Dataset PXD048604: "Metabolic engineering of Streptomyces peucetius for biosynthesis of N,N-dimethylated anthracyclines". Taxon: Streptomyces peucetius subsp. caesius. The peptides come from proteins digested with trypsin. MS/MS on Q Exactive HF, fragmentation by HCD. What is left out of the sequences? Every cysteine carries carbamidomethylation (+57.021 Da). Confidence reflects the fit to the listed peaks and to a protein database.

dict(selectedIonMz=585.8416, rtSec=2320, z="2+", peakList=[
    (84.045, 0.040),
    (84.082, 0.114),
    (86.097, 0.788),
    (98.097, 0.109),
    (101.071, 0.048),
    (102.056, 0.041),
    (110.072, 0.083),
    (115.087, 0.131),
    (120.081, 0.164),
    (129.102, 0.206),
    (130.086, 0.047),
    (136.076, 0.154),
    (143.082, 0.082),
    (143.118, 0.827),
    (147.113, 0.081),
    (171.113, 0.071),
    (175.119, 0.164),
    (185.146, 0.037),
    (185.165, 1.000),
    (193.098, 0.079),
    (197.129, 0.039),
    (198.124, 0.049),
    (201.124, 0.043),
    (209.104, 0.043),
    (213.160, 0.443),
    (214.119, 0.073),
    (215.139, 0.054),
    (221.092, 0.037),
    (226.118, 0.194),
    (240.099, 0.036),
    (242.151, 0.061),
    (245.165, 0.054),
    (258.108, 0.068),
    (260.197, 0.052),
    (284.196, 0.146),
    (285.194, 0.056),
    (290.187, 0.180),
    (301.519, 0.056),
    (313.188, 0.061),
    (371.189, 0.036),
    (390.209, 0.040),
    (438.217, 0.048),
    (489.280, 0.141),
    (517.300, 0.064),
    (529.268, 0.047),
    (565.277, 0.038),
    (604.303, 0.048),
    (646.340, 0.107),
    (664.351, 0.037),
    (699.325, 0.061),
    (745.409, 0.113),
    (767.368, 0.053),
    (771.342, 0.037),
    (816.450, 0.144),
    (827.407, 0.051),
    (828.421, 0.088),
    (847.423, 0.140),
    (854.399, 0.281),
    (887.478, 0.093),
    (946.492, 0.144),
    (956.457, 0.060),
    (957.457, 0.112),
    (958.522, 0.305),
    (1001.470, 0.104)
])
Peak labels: [(147.113, "y1"), (260.197, "y2"), (517.300, "y4"), (646.340, "y5"), (745.409, "y6"), (816.450, "y7"), (887.478, "y8"), (958.522, "y9"), (213.160, "b2"), (284.196, "b3"), (129.102, "y1-H2O"), (130.086, "y1-NH3"), (185.165, "a2"), (115.087, "int. AA-CO"), (143.082, "int. AA"), (143.118, "int. VA-CO"), (171.113, "int. VA"), (214.119, "int. AAA"), (240.099, "int. EQ-H2O"), (242.151, "int. VAA"), (258.108, "int. EQ"), (313.188, "int. VAAA"), (84.045, "immonium E-H2O"), (84.082, "immonium K-NH3"), (86.097, "immonium L/I"), (101.071, "immonium Q"), (102.056, "immonium E")]
Peptide matches: {"LVAAAVEQEIK": "99%"}
Precursor error: +2.6 ppm; Bonds covered: 8 of 10; Order not fixed by the main ion series: L1-V2, Q8-E9